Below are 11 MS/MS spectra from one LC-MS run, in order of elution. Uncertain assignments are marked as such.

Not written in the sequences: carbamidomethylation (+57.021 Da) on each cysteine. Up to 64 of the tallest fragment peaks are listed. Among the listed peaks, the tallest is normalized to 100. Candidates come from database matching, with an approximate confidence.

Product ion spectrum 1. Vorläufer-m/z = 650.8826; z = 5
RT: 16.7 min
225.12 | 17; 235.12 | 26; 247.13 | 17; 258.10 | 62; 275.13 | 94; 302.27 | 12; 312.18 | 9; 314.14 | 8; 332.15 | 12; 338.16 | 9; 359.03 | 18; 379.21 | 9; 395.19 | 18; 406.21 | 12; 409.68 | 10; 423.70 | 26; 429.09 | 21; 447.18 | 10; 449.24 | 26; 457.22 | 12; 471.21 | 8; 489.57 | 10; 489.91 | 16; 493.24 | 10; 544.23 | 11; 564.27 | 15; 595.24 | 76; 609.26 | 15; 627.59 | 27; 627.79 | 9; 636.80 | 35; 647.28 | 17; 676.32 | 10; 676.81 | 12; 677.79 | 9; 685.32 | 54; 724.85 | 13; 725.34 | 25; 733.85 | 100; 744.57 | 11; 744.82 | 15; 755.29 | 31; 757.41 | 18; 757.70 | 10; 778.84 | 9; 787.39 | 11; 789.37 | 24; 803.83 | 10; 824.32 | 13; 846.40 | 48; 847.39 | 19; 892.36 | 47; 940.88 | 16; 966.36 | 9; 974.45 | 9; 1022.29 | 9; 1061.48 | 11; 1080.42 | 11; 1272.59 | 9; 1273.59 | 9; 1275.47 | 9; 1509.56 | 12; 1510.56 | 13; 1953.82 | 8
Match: HHPHGHDFHDHGPCDPPPNSQGPQDHHR isolated at M+1 (0.99)
Labelled peaks: y13^2+ 733.85 | b2 275.13 | b15^3+ 595.24 | y12^2+ 685.32 | y7 846.40 | b15^2+ 892.36 | y11^2+ 636.80 | b16^3+ 627.59 | y7^2+ 423.70 | internal HP 235.12 | y3 449.24 | y13-NH3^2+ 725.34 | y6 789.37 | y6^2+ 395.19 | parent-NH3^5+ 647.28 | a2 247.13 | y3^2+ 225.12 | y13^3+ 13C 489.91 | b16^2+ 940.88 | y4 564.27 | b10^2+ 609.26 | y13-H2O^2+ 724.85 | internal PPPN 406.21 | internal HGH 332.15 | y12^3+ 457.22 | y12-NH3^2+ 676.81 | internal PHGHD 544.23 | b7^2+ 409.68 | internal HGHD 447.18 | y12-H2O^2+ 676.32 | internal PPPNS 493.24 | y13^3+ 489.57 | y11 13C 1273.59 | y11 1272.59 | y2 312.18 | b11^2+ 677.79 | y11-H2O^2+ 627.79 | b12^3+ 471.21

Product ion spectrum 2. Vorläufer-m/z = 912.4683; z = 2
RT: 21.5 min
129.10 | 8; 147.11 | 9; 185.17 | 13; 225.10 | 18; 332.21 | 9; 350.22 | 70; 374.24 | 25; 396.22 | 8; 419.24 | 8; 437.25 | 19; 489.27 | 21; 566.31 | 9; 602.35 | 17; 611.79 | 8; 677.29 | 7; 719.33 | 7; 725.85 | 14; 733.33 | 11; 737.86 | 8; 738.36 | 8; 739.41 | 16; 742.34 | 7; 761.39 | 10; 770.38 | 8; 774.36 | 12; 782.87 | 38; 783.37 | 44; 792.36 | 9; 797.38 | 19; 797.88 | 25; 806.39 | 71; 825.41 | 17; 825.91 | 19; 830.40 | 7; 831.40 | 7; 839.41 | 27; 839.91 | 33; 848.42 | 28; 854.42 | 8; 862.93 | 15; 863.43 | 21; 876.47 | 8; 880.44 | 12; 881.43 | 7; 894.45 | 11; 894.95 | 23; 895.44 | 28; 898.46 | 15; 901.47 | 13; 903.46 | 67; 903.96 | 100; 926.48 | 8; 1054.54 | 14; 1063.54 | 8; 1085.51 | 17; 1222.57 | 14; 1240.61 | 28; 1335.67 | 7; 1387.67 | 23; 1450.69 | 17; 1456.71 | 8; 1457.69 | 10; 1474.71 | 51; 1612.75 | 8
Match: no peptide assigned

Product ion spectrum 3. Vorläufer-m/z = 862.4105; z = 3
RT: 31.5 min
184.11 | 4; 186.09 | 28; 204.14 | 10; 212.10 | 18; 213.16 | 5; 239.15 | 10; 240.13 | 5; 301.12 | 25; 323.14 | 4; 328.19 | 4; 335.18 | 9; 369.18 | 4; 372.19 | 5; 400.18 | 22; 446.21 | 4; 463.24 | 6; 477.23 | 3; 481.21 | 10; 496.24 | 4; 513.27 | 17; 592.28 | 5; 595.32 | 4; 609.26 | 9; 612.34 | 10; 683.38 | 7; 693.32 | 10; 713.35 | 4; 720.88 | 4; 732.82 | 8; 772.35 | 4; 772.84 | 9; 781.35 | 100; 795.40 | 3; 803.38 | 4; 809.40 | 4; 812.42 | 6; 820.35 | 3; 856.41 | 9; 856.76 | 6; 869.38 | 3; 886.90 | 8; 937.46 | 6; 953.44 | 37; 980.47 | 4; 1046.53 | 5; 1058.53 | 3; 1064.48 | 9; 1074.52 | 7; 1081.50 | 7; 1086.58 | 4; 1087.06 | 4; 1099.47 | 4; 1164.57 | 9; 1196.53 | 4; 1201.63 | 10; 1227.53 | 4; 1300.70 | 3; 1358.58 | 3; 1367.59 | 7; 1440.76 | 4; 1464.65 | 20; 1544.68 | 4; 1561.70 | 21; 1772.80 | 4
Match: NADVLVAEPNPPGNDQPYTEQMGK isolated at M+1 (0.99)
Labelled peaks: y14^2+ 781.35 | y8 953.44 | b2 186.09 | b3 301.12 | b4 400.18 | y14 1561.70 | y13 1464.65 | internal PN 212.10 | b5 513.27 | internal PPGND 481.21 | b6 612.34 | y2 204.14 | y6 693.32 | y14-NH3^2+ 772.84 | y3 335.18 | parent-NH3^3+ 856.41 | y9-NH3 1064.48 | y16^2+ 886.90 | y13^2+ 732.82 | y9 1081.50 | y12 1367.59 | b7 683.38 | y4 463.24 | b8 812.42 | y5 592.28 | a4 372.19 | internal VL 213.16 | internal DVL 328.19 | y10 1196.53 | y4-NH3 446.21 | b5-NH3 496.24 | y16 1772.80 | y14-H2O^2+ 772.35 | b6-NH3 595.32 | internal PN-CO 184.11 | y14-NH3 1544.68 | y8^2+ 477.23 | b8-NH3 795.40

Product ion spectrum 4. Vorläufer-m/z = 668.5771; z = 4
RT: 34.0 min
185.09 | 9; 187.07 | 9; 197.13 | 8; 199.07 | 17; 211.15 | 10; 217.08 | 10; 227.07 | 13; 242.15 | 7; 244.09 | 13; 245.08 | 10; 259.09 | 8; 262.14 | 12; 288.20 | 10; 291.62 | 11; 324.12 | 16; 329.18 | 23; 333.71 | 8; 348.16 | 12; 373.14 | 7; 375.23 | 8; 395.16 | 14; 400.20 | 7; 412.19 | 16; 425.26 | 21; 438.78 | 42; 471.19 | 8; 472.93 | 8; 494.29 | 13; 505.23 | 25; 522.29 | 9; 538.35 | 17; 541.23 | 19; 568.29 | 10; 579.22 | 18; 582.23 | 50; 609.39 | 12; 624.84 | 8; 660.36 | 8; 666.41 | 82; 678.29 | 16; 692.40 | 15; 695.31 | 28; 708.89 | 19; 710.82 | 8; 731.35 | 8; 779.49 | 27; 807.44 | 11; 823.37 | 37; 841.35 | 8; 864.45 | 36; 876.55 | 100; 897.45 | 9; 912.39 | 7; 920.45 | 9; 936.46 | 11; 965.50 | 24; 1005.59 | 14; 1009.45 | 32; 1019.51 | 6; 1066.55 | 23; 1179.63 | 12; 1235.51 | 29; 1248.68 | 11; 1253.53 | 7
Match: EDPAYVHYYDPAGGEEPLGAIHLR isolated at M+2 (0.99)
Labelled peaks: y8 876.55 | y6 666.41 | y8^2+ 438.78 | b10-H2O 1235.51 | y7 779.49 | y3 425.26 | internal PAGGEE 541.23 | y14^2+ 708.89 | internal HYYD 579.22 | y4 538.35 | internal PAGGE 412.19 | b3-H2O 324.12 | b4-H2O 395.16 | y9 1005.59 | b2-H2O 227.07 | y9-H2O^2+ 494.29 | internal GGE 244.09 | y5 609.39 | y12 1248.68 | internal PAYVH 568.29 | a2 217.08 | b2 245.08 | y2 288.20 | internal PL 211.15 | internal GE 187.07 | y17-H2O^2+ 920.45 | y6^2+ 333.71 | y14^3+ 472.93 | y12^2+ 624.84 | internal EE 259.09 | y13^2+ 660.36 | internal PAYVHY 731.35 | internal LGA 242.15 | b10 1253.53 | internal YVH 400.20 | internal GGEE 373.14

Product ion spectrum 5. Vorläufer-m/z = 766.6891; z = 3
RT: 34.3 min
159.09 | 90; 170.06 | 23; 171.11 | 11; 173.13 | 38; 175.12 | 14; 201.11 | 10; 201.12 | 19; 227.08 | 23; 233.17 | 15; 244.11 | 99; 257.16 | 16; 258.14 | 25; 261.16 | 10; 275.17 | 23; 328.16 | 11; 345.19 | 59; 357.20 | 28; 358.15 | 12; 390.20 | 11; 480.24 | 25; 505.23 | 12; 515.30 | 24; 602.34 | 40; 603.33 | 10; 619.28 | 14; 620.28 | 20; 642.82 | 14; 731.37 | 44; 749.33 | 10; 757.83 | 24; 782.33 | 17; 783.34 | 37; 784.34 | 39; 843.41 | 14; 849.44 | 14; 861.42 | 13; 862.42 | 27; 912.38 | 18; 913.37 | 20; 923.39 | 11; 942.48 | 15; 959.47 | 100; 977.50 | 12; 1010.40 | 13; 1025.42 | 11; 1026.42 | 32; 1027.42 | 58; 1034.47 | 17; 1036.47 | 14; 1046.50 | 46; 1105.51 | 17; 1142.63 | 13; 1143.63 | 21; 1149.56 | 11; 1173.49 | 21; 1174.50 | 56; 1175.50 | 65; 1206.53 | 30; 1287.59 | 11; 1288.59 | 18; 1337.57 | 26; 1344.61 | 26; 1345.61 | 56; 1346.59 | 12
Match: TVTNACTLVMCSPMESGLP(ox)GR isolated at M+1 (0.99)
Labelled peaks: y9 959.47 | y3 345.19 | y10 1046.50 | y7 731.37 | a2 173.13 | y11 1206.53 | y8 862.42 | y12 1337.57 | internal SGL 258.14 | y9^2+ 480.24 | y5 515.30 | b2 201.12 | b9-H2O 942.48 | b8-H2O 843.41 | y1 175.12 | b8 861.42 | internal PME 358.15 | y3-NH3 328.16

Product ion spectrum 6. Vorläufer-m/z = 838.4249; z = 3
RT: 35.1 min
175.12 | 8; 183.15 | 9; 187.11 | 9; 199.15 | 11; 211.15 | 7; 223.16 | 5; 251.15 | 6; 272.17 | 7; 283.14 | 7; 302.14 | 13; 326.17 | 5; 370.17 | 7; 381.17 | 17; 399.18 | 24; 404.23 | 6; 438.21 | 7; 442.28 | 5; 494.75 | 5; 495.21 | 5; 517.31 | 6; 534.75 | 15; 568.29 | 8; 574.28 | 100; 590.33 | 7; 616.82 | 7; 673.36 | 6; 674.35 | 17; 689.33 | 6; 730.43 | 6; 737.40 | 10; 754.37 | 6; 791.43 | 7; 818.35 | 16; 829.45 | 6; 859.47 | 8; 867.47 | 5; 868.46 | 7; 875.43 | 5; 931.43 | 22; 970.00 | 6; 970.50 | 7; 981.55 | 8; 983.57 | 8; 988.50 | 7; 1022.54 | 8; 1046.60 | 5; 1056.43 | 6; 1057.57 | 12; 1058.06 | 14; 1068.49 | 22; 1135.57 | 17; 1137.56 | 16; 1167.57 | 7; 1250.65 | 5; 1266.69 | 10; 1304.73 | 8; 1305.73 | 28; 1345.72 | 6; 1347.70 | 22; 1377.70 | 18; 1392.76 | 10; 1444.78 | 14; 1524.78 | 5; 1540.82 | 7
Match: NFHPLHELFPLVHIEDPGMNR isolated at M+1 (0.99)
Labelled peaks: y5 574.28 | b3 399.18 | y9 1068.49 | y8 931.43 | y12 1377.70 | b3-H2O 381.17 | b9 1135.57 | y7 818.35 | y9^2+ 534.75 | b12 1444.78 | internal PLHELF 737.40 | internal PL-CO 183.15 | b9^2+ 568.29 | y1 175.12 | b16^2+ 13C 970.50 | y10 1167.57 | b13^2+ 791.43 | internal PLHEL 590.33 | internal PL 211.15 | b8 988.50 | b7^2+ 438.21 | b10^2+ 616.82 | y13-NH3^2+ 754.37 | b11^2+ 673.36 | b11 1345.72 | internal LH 251.15 | b16^2+ 970.00 | y13 1524.78 | b8^2+ 494.75 | internal LH-CO 223.16 | b7 875.43

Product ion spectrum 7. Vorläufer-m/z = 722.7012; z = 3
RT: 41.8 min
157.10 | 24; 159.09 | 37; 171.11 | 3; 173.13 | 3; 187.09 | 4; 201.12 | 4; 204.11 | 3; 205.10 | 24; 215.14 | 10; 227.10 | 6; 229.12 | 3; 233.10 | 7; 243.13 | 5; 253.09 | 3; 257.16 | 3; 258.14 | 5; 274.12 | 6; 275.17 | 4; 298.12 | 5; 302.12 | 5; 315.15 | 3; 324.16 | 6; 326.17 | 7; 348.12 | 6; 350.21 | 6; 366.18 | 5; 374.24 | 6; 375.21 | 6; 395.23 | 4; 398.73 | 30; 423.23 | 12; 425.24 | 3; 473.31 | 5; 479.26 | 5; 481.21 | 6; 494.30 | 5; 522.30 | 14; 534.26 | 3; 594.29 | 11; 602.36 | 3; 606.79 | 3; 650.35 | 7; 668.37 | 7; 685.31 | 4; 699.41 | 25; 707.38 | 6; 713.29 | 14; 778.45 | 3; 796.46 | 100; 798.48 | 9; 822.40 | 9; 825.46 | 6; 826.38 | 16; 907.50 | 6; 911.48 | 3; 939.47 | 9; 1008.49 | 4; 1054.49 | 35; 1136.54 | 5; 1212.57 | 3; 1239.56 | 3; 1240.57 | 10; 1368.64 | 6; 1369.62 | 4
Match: TMDIDHILDWQPPEVVQK isolated at M+2 (0.98)
Labelled peaks: y7 796.46 | imm(W) 159.09 | b9 1054.49 | y7^2+ 398.73 | y6 699.41 | a2 205.10 | b7 826.38 | b6 713.29 | internal PPEVV 522.30 | internal PPEV 423.23 | b10 1240.57 | b8 939.47 | b2 233.10 | internal PPEVVQ 650.35 | internal PEV 326.17 | y6^2+ 350.21 | b11 1368.64 | y8-NH3 907.50 | internal PE 227.10 | b3 348.12 | internal DIDH 481.21 | y3 374.24 | internal PPE 324.16 | internal DW-CO 274.12 | y2-NH3 258.14 | internal IDHI 479.26 | internal IDH 366.18 | y4 473.31 | internal DW 302.12 | y2 275.17 | internal DI-CO 201.12 | y7-H2O 778.45 | y5 602.36 | internal DI 229.12 | internal WQ 315.15 | internal PEVV 425.24 | y2-H2O 257.16 | internal DH 253.09

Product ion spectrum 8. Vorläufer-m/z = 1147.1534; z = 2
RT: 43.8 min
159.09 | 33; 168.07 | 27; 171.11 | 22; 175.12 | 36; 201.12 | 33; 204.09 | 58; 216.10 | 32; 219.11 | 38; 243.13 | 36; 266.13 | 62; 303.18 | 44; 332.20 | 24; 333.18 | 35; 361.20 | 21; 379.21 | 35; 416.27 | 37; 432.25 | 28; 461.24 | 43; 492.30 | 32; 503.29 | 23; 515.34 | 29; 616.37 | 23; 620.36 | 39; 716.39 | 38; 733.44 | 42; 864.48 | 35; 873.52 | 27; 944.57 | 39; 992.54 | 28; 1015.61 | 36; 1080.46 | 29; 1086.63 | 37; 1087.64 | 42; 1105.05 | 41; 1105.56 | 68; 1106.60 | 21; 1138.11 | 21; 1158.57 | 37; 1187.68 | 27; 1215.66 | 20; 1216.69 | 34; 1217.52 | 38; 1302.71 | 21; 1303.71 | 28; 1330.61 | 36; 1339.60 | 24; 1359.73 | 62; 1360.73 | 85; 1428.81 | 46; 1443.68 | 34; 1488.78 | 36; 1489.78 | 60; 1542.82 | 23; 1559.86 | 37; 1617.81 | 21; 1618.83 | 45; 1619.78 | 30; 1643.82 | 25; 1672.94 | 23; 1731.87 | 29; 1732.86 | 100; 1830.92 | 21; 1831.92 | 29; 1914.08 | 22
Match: HQILQLMGALSLQGSVLAVGEK isolated at M+1 (0.99)
Labelled peaks: b2 266.13 | y15 1428.81 | b6 733.44 | b5 620.36 | y16 1559.86 | b7 864.48 | y3 333.18 | b3 379.21 | b4 492.30 | y4 432.25 | b9 992.54 | y12 1187.68 | y16-NH3 1542.82 | y17 1672.94 | y5 503.29 | y6 616.37 | y19 1914.08 | b3-H2O 361.20

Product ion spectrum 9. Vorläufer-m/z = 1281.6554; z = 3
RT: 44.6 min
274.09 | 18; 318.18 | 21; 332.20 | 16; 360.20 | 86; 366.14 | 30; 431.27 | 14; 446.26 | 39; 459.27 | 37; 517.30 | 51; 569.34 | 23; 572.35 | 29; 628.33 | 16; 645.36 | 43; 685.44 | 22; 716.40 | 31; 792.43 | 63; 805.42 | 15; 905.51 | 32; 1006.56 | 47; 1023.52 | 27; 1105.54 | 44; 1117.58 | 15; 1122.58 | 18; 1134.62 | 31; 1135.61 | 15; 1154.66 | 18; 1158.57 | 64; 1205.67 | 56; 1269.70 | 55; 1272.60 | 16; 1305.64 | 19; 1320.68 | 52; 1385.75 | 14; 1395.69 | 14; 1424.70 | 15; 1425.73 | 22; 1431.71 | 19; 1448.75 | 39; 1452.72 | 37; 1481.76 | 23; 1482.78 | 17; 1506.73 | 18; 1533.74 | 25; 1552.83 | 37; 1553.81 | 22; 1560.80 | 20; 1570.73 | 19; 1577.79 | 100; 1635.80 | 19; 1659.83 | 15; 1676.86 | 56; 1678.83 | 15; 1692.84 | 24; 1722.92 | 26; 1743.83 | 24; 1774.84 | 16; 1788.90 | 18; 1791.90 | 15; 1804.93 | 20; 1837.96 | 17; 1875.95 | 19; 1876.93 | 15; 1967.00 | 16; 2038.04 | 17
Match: M(ox)LVVLLQANRDPDAGIDEAQVEQDAQTLFQAGELK isolated at M+1 (0.99)
Labelled peaks: y14 1577.79 | b3 360.20 | y7 792.43 | y11 1205.67 | y15 1676.86 | b11 1269.70 | y12 1320.68 | y5 517.30 | y9 1006.56 | y6 645.36 | y13 1448.75 | y4 446.26 | b14 1552.83 | b4 459.27 | y8 905.51 | y10 1134.62 | b5 572.35 | b16 1722.92 | b10-NH3^2+ 569.34 | b6 685.44 | y16 1804.93 | y17 1875.95 | y30^2+ 1635.80 | y29-NH3^2+ 1570.73 | y13-NH3 1431.71 | b10 1154.66 | y28-NH3^2+ 1506.73 | b17 1837.96 | b19 2038.04 | b18 1967.00 | y6-NH3 628.33 | a3 332.20 | b15^2+ 805.42 | y10-NH3 1117.58 | y15-NH3 1659.83 | b33^2+ 1791.90 | a4 431.27

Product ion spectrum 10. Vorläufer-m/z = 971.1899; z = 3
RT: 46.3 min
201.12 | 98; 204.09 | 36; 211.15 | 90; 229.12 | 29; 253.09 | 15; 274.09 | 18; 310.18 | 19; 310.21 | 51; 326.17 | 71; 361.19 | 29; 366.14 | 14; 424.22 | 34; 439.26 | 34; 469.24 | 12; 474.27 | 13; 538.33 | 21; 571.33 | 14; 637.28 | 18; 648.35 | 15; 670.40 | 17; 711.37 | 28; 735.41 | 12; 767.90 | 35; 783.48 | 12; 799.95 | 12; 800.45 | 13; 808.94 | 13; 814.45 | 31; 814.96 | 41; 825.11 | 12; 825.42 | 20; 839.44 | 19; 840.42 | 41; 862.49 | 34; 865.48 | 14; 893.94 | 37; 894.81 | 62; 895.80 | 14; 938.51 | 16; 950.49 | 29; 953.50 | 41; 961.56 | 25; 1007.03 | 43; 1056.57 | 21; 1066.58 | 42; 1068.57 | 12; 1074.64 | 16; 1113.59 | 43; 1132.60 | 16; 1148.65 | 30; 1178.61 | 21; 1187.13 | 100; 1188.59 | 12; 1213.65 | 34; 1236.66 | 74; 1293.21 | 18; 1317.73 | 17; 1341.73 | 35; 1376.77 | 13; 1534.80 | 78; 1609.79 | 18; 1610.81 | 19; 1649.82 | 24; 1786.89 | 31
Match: DLPIVFNVLIHDPSHFLIESSINYK isolated at M+1 (0.99)
Labelled peaks: y20^2+ 1187.13 | a2 201.12 | internal LP 211.15 | y13 1534.80 | y21^2+ 1236.66 | b3 326.17 | internal PIV 310.21 | y19^2+ 1113.59 | y17^2+ 1007.03 | y9 1066.58 | y7 840.42 | y8 953.50 | y15^2+ 893.94 | y23^2+ 1341.73 | y13^2+ 767.90 | y10 1213.65 | y3 424.22 | b4 439.26 | y15 1786.89 | y16^2+ 950.49 | b2 229.12 | internal VFN 361.19 | y6 711.37 | y14 1649.82 | y18^2+ 1056.57 | b5 538.33 | y14^2+ 825.42 | y2 310.18 | y22^2+ 1293.21 | internal PIVFNV 670.40 | internal HD 253.09 | internal PIVFN 571.33 | internal IVFN 474.27 | b12 1376.77

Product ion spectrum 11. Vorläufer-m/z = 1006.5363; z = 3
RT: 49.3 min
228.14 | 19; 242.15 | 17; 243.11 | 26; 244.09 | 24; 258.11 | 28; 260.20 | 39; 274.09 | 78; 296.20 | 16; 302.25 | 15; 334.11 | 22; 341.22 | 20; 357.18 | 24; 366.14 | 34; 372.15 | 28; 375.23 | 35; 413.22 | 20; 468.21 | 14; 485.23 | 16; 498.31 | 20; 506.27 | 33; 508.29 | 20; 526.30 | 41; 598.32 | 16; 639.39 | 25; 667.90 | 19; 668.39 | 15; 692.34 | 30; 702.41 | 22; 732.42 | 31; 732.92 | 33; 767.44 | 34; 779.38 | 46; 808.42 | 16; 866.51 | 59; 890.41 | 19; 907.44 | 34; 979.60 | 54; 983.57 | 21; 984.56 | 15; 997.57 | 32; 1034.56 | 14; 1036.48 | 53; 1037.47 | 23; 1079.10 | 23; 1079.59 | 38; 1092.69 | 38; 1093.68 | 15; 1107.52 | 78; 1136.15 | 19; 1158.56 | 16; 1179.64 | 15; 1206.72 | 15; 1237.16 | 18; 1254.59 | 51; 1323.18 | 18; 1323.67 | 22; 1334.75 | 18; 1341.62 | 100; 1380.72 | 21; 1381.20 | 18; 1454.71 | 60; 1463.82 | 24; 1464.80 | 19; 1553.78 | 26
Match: LAGGAGVLQVLLNQEVLSFAEQSWMDLK isolated at M+1 (0.98)
Labelled peaks: y11 1341.62 | y9 1107.52 | y12 1454.71 | b10 866.51 | b11 979.60 | y8 1036.48 | y10 1254.59 | y6 779.38 | b7 526.30 | y2 260.20 | b12 1092.69 | y3 375.23 | b9 767.44 | y7 907.44 | y4 506.27 | y5 692.34 | internal QE 258.11 | internal NQE 372.15 | internal NQ 243.11 | y13 1553.78 | b8 639.39 | internal QEV 357.18 | b15 1463.82 | internal VLQ 341.22 | a7 498.31 | b7-H2O 508.29 | internal QV 228.14 | y7-NH3 890.41 | y21-H2O^2+ 1237.16 | b3 242.15 | internal LNQE 485.23 | b13 1206.72

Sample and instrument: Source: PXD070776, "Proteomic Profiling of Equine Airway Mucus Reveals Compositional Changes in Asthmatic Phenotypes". This sample is of Equus caballus origin. Experimental condition: material: airway mucus from bronchoalveolar lavage fluid; extract: Alcian Blue precipitated mucus pellet, FASP tryptic digest. Proteolysis: trypsin. Recorded with HCD fragmentation (instrument: Q Exactive HF).